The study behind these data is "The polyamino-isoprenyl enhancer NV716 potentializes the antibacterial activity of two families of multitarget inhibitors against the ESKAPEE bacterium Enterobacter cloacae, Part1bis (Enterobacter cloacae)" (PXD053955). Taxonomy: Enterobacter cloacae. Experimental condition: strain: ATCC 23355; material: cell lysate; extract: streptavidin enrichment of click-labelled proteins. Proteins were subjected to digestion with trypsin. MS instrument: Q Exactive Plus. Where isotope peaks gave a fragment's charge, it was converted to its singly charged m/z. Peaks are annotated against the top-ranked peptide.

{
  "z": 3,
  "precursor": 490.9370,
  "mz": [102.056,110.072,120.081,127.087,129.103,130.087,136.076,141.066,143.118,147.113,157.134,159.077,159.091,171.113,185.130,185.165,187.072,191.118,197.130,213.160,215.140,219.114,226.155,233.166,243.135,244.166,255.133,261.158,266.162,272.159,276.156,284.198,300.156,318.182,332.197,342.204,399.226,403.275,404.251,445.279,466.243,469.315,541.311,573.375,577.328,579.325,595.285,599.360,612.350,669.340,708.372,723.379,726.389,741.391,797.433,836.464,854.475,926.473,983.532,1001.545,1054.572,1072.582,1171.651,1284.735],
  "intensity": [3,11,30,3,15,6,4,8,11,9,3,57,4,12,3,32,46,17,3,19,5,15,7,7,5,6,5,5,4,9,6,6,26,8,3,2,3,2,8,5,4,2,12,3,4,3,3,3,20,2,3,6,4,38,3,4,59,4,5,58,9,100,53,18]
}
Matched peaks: 1072.582 -> y(9), 854.475 -> y(7), 1001.545 -> y(8), 159.077 -> a(2), 1171.651 -> y(10), 187.072 -> b(2), 741.391 -> y(6), 185.165 -> internal LV-28, 120.081 -> Imm-F, 300.156 -> b(3), 612.350 -> y(5), 213.160 -> internal LV, 1284.735 -> y(11), 191.118 -> internal AF-28, 129.103 -> y(1)-18, 219.114 -> internal AF, 541.311 -> y(4), 171.113 -> internal VA, 143.118 -> internal VA-28, 110.072 -> Imm-H, 1054.572 -> y(9)-18, 147.113 -> y(1), 272.159 -> a(3), 404.251 -> y(3), 318.182 -> internal VAF, 284.198 -> internal ALV, 723.379 -> y(6)-18, 130.087 -> y(1)-17, 276.156 -> y(2), 983.532 -> y(8)-18, 243.135 -> internal LE, 215.140 -> internal LE-28, 836.464 -> y(7)-18, 266.162 -> internal HK, 466.243 -> internal EAHK, 577.328 -> y(10)-18^2, 332.197 -> internal AFL, 157.134 -> internal AL-28, 185.130 -> internal AL, 399.226 -> b(4), 102.056 -> Imm-E
Proposed peptide: DALVAFLEAHKEK, 99%
Modified residues: none
Molecular formula: C67H107N17O20
Theoretical neutral mass: 1469.7878 Da
Mass error: +0.9 ppm
Intensity explained: 89%
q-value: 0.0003
Organism: Enterobacter cloacae
Neutral mass: 1469.789 Da
Order taken from the database: D1-A2